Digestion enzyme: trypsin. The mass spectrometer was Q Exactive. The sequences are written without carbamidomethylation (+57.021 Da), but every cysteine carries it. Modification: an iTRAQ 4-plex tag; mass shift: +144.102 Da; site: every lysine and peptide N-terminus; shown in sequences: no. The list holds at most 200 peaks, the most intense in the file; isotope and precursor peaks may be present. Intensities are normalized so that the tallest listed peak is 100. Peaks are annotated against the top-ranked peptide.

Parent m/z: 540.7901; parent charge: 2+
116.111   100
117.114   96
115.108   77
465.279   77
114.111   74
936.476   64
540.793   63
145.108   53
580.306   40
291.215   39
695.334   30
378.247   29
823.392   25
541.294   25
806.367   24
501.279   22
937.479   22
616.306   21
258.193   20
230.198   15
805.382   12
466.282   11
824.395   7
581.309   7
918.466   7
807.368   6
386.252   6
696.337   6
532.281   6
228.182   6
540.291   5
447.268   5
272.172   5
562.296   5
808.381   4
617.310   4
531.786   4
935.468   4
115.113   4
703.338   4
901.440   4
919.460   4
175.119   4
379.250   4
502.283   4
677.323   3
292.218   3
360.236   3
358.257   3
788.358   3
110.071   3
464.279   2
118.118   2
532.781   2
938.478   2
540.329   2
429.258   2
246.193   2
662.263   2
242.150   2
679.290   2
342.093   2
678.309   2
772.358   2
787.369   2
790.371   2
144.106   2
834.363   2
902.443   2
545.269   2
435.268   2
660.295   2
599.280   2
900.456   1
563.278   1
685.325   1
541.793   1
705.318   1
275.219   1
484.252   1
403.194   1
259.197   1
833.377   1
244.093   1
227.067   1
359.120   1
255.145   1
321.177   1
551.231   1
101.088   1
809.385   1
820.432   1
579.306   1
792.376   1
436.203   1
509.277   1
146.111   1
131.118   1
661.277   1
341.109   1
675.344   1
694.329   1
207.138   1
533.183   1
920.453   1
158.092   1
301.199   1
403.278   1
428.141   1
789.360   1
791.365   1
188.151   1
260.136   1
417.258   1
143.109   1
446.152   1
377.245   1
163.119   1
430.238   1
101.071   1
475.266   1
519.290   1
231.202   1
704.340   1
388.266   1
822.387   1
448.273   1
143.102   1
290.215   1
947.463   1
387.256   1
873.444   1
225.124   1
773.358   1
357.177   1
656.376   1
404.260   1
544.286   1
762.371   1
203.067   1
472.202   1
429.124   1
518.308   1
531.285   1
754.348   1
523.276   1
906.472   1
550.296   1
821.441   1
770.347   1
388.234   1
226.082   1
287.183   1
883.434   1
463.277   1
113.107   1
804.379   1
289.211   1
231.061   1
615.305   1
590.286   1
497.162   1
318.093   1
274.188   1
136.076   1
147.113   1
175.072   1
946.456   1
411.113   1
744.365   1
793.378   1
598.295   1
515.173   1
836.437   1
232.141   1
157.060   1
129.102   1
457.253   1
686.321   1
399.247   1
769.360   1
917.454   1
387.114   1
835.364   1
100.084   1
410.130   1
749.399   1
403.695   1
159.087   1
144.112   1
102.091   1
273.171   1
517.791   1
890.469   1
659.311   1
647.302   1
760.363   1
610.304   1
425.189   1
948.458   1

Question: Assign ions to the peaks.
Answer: y1+ 291.215; y2+ 378.247; y3+ 465.279; y4+ 580.306; y5+ 695.334; y6+ 823.392; b1+ 258.193; b2+ 386.252; b3+ 501.279; b4+ 616.306; b5+ 703.338; b6+ 790.371; y1-NH3+ 274.188; y2-H2O+ 360.236; y3-H2O+ 447.268; y4-H2O+ 562.296; y4-NH3+ 563.278; y5-H2O+ 677.323; y5-NH3+ 678.309; y6-H2O+ 805.382; y6-NH3+ 806.367; y6-H2O++ 403.194; b3-NH3+ 484.252; b4-H2O+ 598.295; b4-NH3+ 599.280; b5-H2O+ 685.325; b6-H2O+ 772.358; a1+ 230.198; a2+ 358.257; a5+ 675.344; a6+ 762.371; p-H2O++ 531.786; p-NH3++ 532.281; p++ 540.793; SS-H2O internal 157.060; SS internal 175.072; DS internal 203.067; DD internal 231.061; QD internal 244.093; DDS internal 318.093; QDD internal 359.120; QDDS internal 446.152; Q immonium 101.071; whole tag 145.108; reporter 114.111; reporter 115.108; reporter 115.113; reporter 116.111; reporter 117.114; reporter isotope 118.118; whole tag isotope 146.111; a1+ isotope 231.202; b1+ isotope 259.197; y1+ isotope 292.218; y2+ isotope 379.250; b2+ isotope 387.256; y6-H2O++ isotope 403.695; y3-H2O+ isotope 448.273; y3+ isotope 466.282; b3+ isotope 502.283; p-NH3++ isotope 532.781; p++ isotope 541.294; p++ 2nd isotope 541.793; y4+ isotope 581.309; b4+ isotope 617.310; y5+ isotope 696.337; b5+ isotope 704.340; b6-H2O+ isotope 773.358; y6-NH3+ isotope 807.368; y6+ isotope 824.395

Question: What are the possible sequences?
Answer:
- LQDDSSK (prob. 99%)

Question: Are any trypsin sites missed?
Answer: The peptide contains none.

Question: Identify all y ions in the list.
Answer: y1, y2, y3, y4, y5 and y6.